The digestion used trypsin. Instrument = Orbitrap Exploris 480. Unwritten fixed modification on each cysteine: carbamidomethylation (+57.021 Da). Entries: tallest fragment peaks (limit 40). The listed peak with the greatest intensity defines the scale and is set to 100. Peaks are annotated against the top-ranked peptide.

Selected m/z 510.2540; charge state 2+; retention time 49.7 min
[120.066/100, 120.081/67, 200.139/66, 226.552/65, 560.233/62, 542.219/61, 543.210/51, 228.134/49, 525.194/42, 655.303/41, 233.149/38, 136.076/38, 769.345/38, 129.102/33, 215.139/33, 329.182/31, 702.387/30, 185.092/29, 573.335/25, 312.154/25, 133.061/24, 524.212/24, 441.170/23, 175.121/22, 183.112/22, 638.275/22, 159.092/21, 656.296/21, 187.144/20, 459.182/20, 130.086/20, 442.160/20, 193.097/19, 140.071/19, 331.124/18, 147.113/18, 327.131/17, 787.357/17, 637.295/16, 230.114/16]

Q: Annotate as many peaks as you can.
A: 120.066 (y1) | 233.149 (y2) | 230.114 (b2) | 459.182 (b4) | 560.233 (b5) | 787.357 (b7) | 215.139 (y2-18) | 329.182 (y3-18) | 327.131 (b3-17) | 441.170 (b4-18) | 442.160 (b4-17) | 542.219 (b5-18) | 543.210 (b5-17) | 655.303 (b6-18) | 656.296 (b6-17) | 769.345 (b7-18) | 200.139 (IN-28 internal) | 228.134 (IN internal) | 331.124 (TND internal)

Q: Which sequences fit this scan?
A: QTNDTINLT [99%]